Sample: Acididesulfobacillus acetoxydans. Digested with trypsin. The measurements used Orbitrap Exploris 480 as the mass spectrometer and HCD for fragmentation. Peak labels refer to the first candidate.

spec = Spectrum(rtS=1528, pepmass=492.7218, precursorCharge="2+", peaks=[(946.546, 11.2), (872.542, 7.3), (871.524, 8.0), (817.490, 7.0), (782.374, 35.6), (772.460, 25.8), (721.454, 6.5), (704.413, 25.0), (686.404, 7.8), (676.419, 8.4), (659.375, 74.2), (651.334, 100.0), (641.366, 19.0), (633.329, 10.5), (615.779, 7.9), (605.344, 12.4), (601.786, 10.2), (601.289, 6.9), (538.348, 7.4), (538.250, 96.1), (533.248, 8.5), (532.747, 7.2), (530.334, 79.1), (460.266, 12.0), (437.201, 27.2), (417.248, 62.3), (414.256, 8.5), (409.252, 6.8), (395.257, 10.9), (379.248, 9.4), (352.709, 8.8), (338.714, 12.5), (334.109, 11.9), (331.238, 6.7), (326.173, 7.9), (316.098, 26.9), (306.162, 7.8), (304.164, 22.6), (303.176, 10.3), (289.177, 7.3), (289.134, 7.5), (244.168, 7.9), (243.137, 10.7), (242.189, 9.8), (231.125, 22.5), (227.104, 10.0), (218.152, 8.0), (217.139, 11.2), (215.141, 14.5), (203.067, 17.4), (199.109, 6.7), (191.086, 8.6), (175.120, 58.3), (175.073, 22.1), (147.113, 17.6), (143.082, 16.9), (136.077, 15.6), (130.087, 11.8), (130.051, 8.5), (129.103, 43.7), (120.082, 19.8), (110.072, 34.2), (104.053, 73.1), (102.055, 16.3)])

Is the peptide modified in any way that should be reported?
The answer is no.

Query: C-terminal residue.
It is arginine (R).

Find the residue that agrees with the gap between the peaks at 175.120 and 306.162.
A residue mass of 131.040, that of methionine (M), matches the observed gap of 131.042.

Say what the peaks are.
104.053 is imm M; 175.073 is a2; 175.120 is y1; 203.067 is b2; 289.134 is y2-NH3; 306.162 is y2; 316.098 is b3-H2O; 326.173 is y5^2+; 334.109 is b3; 437.201 is y3; 538.250 is y4; 633.329 is y5-H2O; 651.334 is y5; 782.374 is y6

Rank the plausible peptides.
DSMLTMMR [0.99]
Probable co-eluting peptide: IKHPEVLEILER (3+, m/z 492.63): 242.189 is b2; 304.164 is y2; 379.248 is b3; 417.248 is y3; 530.334 is y4; 605.344 is b5; 659.375 is y5; 704.413 is b6; 772.460 is y6; 871.524 is y7; 946.546 is b8